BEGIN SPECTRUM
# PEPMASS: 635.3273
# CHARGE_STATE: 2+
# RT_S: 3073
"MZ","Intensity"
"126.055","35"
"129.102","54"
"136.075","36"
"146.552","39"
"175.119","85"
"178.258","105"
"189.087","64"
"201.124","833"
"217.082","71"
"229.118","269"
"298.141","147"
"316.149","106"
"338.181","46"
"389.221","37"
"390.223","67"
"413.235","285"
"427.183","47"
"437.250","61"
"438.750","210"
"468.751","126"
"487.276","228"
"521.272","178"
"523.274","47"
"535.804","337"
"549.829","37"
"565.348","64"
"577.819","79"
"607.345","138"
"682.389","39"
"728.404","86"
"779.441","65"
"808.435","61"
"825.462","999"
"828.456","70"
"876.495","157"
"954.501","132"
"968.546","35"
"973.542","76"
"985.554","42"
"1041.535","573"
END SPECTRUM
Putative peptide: DISEPYKVYR
ID confidence: 0.99
Mods: none
Chemical formula: C58H88N14O18
Precursor error: -0.0 ppm
Matched intensity: 71%
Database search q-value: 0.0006
From protein: Interferon regulatory factor 8 (IRF8, Q02556)
Species: Homo sapiens
Neutral mass: 1268.640 Da
Stretches of unproven order: none
Peak identities: 825.462 is y6+ | 201.124 is a2+ | 1041.535 is y8+ | 413.235 is y6++ | 229.118 is b2+ | 521.272 is y8++ | 298.141 is b3-H2O+ | 954.501 is y7+ | 468.751 is y7-H2O++ | 316.149 is b3+ | 728.404 is y5+ | 175.119 is y1+ | 577.819 is y9++ | 217.082 is SE internal | 189.087 is SE-CO internal | 565.348 is y4+ | 808.435 is y6-NH3+ | 437.250 is y3+ | 427.183 is b4-H2O+ | 338.181 is y2+ | 389.221 is PYK internal | 136.075 is immonium Y

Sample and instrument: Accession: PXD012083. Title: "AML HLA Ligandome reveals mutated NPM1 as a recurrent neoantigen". Organism: Homo sapiens. Recorded for this sample: clinical group: acute myeloid leukemia; extract: HLA-bound peptides (immunoprecipitation). Peptides analyzed as is, no protease digest. Peptides were fragmented with HCD.